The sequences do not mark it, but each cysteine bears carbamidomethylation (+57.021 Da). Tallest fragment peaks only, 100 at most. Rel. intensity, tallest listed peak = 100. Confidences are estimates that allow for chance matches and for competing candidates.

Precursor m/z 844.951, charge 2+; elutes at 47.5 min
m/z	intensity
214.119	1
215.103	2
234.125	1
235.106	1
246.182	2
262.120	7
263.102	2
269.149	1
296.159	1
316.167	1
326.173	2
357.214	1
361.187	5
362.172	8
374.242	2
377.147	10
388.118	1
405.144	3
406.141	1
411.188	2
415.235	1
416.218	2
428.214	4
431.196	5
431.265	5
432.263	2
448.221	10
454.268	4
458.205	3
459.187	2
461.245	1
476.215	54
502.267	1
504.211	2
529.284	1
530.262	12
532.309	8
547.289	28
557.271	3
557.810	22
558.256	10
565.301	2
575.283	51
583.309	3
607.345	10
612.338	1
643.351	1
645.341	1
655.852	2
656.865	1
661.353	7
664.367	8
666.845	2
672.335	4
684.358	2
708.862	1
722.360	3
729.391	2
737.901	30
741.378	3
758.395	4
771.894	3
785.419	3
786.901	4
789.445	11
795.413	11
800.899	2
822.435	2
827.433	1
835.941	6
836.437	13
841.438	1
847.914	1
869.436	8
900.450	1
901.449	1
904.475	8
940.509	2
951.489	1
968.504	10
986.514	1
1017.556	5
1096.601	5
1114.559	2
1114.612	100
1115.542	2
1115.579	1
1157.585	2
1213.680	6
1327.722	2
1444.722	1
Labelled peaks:
y2 246.182
y3 374.242
y4 431.265
y5 532.309
y6 661.353
y7 789.445
y8 904.475
y9 1017.556
y10 1114.612
y10++ 557.810
y11 1213.680
y11++ 607.345
y12 1327.722
y12++ 664.367
y13++ 737.901
y14++ 795.413
b2 215.103
b3 362.172
b4 476.215
b5 575.283
b6 672.335
b7 785.419
b8 900.450
b10 1157.585
b13++ 722.360
b14++ 771.894
y3-NH3 357.214
y10-H2O 1096.601
y12-NH3++ 655.852
y13-NH3++ 729.391
y14-NH3++ 786.901
b4-H2O 458.205
b4-NH3 459.187
b5-H2O 557.271
b5-NH3 558.256
a4 448.221
a5 547.289
prec-H2O++ 835.941
prec-NH3++ 836.437
int. NV 214.119
int. FN-CO 234.125
int. DF-CO 235.106
int. FN 262.120
int. DF 263.102
int. PLD 326.173
int. FNV 361.187
int. DFN 377.147
int. PLDK 454.268
int. PLDKE 583.309
int. PLDKET 684.358
Shortlist: {"VDFNVPLDKETGQVK": "99%"}
Calculated mass: 1687.8781 Da
Explained intensity: 84%
Backbone bonds with an ion: 14 of 14
Order not fixed by the main ion series: none

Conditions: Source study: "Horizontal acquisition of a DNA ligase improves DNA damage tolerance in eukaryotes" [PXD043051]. The sample is from Adineta vaga. Sample conditions: material: whole animal soluble protein extract. Protease: trypsin. Spectrometer: timsTOF Pro.